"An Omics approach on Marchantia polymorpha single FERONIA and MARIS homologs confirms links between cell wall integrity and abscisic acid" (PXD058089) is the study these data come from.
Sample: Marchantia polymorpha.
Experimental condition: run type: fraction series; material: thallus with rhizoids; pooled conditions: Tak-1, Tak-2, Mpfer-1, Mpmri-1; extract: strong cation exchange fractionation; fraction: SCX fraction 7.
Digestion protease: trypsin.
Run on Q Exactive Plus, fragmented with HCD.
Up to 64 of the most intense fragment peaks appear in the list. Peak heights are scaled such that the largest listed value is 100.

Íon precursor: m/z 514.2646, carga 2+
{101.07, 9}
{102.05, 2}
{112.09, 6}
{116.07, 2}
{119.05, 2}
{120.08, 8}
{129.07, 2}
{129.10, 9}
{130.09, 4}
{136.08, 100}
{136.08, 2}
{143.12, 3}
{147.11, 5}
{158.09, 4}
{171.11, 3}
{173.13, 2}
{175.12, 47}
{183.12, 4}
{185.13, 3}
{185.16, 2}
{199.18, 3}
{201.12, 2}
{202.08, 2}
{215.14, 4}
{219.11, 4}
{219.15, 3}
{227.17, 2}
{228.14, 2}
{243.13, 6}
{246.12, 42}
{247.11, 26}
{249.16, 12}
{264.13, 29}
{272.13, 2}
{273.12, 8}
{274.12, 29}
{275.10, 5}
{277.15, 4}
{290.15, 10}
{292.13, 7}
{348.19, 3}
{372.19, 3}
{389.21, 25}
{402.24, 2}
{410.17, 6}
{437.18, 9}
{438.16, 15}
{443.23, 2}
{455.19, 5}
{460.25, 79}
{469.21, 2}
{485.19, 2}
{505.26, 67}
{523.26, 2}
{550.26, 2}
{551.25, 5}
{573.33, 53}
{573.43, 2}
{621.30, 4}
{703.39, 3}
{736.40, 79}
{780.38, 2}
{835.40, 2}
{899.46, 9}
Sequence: QYYLAVDR, probability 99%
Modifications: none
Chemical formula: C47H70N12O14
Explained intensity: 80%
Cleavages seen: 7 of 7
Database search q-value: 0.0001
Marked peaks:
{101.07, 9} [a1+]
{102.05, 2} [unassigned]
{112.09, 6} [immonium R-NH3]
{116.07, 2} [unassigned]
{119.05, 2} [unassigned]
{120.08, 8} [unassigned]
{129.07, 2} [unassigned]
{129.10, 9} [unassigned]
{130.09, 4} [unassigned]
{136.08, 100} [immonium Y]
{136.08, 2} [unassigned]
{143.12, 3} [AV-CO internal]
{147.11, 5} [unassigned]
{158.09, 4} [y1-NH3+]
{171.11, 3} [AV internal]
{173.13, 2} [unassigned]
{175.12, 47} [y1+]
{183.12, 4} [unassigned]
{185.13, 3} [LA internal]
{185.16, 2} [unassigned]
{199.18, 3} [unassigned]
{201.12, 2} [unassigned]
{202.08, 2} [unassigned]
{215.14, 4} [unassigned]
{219.11, 4} [unassigned]
{219.15, 3} [unassigned]
{227.17, 2} [unassigned]
{228.14, 2} [unassigned]
{243.13, 6} [unassigned]
{246.12, 42} [unassigned]
{247.11, 26} [unassigned]
{249.16, 12} [YL-CO internal]
{264.13, 29} [a2+]
{272.13, 2} [y2-H2O+]
{273.12, 8} [y2-NH3+]
{274.12, 29} [b2-H2O+]
{275.10, 5} [b2-NH3+]
{277.15, 4} [YL internal]
{290.15, 10} [y2+]
{292.13, 7} [b2+]
{348.19, 3} [YLA internal]
{372.19, 3} [y3-NH3+]
{389.21, 25} [y3+]
{402.24, 2} [unassigned]
{410.17, 6} [unassigned]
{437.18, 9} [b3-H2O+]
{438.16, 15} [b3-NH3+]
{443.23, 2} [y4-NH3+]
{455.19, 5} [b3+]
{460.25, 79} [y4+]
{469.21, 2} [unassigned]
{485.19, 2} [unassigned]
{505.26, 67} [prec-H2O++]
{523.26, 2} [unassigned]
{550.26, 2} [b4-H2O+]
{551.25, 5} [b4-NH3+]
{573.33, 53} [y5+]
{573.43, 2} [unassigned]
{621.30, 4} [b5-H2O+]
{703.39, 3} [unassigned]
{736.40, 79} [y6+]
{780.38, 2} [unassigned]
{835.40, 2} [b7-H2O+]
{899.46, 9} [y7+]